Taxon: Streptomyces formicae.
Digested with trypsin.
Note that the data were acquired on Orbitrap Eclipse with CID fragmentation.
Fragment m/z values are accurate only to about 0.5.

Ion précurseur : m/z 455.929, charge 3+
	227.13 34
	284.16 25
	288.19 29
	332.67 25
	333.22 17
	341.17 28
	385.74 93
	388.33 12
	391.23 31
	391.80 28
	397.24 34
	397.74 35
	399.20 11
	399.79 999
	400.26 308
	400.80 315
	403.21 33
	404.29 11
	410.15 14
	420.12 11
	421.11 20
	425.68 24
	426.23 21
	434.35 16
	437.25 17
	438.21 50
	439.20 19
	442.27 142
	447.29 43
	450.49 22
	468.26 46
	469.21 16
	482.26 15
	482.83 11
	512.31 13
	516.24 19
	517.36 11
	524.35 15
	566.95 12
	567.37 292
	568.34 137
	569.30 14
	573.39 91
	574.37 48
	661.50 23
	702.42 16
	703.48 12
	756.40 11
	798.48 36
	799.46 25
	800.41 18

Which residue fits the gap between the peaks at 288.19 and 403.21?
The spacing comes out at 115.02. That corresponds to aspartate (D), residue mass 115.03.

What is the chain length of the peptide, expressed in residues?
The peptide is 9 residues long.

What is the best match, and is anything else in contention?
* (+304.21)-YVPEGLDLR - firm, 99%

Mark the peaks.
mz,ion
288.19,y2
403.21,y3
573.39,y5
400.26,y7++
468.26,b1
567.37,b2
397.24,b4++
425.68,b5++
391.23,y7-H2O++
404.29,y3 13C
469.21,b1 13C
568.34,b2 13C

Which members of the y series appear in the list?
y2, y3, y5 and y7.